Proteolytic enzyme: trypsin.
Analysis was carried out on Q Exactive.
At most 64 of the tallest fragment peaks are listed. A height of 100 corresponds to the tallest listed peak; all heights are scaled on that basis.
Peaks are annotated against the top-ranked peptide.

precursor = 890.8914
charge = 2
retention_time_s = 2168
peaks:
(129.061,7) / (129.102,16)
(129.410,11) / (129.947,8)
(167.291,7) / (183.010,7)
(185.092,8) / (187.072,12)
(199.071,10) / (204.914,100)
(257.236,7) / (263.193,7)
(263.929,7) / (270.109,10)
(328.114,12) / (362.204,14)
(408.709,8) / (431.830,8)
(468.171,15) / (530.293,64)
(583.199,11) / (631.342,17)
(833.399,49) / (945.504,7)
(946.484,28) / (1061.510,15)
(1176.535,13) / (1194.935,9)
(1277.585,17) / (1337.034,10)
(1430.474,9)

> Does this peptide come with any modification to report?
No modification to report.

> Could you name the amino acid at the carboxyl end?
Lysine [K].

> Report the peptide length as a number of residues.
Length: 17 residues.

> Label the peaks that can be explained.
530.293 y5, 833.399 y8, 946.484 y9, 1277.585 y12, 631.342 y6, 129.102 y1-H2O, 1061.510 y10, 362.204 y3, 1176.535 y11, 328.114 b3-H2O, 187.072 int EG, 199.071 b2-H2O

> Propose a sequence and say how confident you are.
ESEGTTDDLSDTPASQK
Chance of being right: 99%

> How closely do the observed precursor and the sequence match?
The m/z should be 890.8896 in theory, so the error is +2.0 ppm.

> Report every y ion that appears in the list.
y3, y5, y6, y8, y9, y10, y11 and y12.

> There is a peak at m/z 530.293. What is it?
The ion at m/z 530.293 is y5, corresponding to the last 5 residues (PASQK), charge 1+.